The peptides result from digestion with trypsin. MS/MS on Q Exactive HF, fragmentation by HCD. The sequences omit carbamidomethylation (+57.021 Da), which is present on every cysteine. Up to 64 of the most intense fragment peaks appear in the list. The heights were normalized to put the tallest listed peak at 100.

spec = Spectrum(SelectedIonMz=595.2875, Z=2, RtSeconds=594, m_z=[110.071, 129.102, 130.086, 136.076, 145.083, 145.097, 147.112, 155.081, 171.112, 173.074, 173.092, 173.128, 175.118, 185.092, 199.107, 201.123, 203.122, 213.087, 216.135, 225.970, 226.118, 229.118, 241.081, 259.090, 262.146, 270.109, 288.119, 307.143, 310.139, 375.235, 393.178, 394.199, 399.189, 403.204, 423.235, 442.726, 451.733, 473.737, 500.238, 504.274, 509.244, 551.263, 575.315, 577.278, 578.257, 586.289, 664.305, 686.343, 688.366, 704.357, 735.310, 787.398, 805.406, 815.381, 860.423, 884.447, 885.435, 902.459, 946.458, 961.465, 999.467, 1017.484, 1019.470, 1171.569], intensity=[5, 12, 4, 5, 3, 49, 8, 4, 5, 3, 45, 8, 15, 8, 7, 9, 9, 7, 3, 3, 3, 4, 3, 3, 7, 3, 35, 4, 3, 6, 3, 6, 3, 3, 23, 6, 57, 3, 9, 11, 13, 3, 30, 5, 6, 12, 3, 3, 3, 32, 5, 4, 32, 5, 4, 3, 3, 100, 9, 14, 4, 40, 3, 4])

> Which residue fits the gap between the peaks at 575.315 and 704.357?
The gap equals 129.042 and corresponds to glutamate (E), which has a residue mass of 129.043.

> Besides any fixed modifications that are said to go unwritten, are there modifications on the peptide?
No, nothing to report.

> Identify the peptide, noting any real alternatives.
1. TADPTEAEISR [99%]

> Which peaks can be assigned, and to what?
[(902.459, "y8"), (451.733, "y8++"), (145.097, "a2"), (173.092, "b2"), (1017.484, "y9"), (288.119, "b3"), (805.406, "y7"), (704.357, "y6"), (575.315, "y5"), (175.118, "y1"), (509.244, "y9++"), (586.289, "prec-H2O++"), (504.274, "y4"), (201.123, "int. IS"), (500.238, "y9-H2O++"), (185.092, "int. DP-CO"), (173.128, "int. IS-CO"), (213.087, "int. DP"), (199.107, "int. PT"), (442.726, "y8-H2O++"), (394.199, "y7-H2O++"), (375.235, "y3"), (171.112, "int. PT-CO"), (999.467, "y9-H2O"), (787.398, "y7-H2O"), (155.081, "b2-H2O"), (270.109, "b3-H2O"), (884.447, "y8-H2O"), (403.204, "y7++"), (885.435, "y8-NH3"), (686.343, "y6-H2O"), (399.189, "int. PTEA")]

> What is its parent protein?
UTP--glucose-1-phosphate uridylyltransferase (F2P81_009764, A0A6A4SYH2), residues 111 to 121 (not unique: other genes encoding it, 2).

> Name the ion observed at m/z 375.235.
The peak at m/z 375.235 is assigned to y3, which represents the last 3 residues (ISR), charge 1+.

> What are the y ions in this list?
y1, y3, y4, y5, y6, y7, y8 and y9.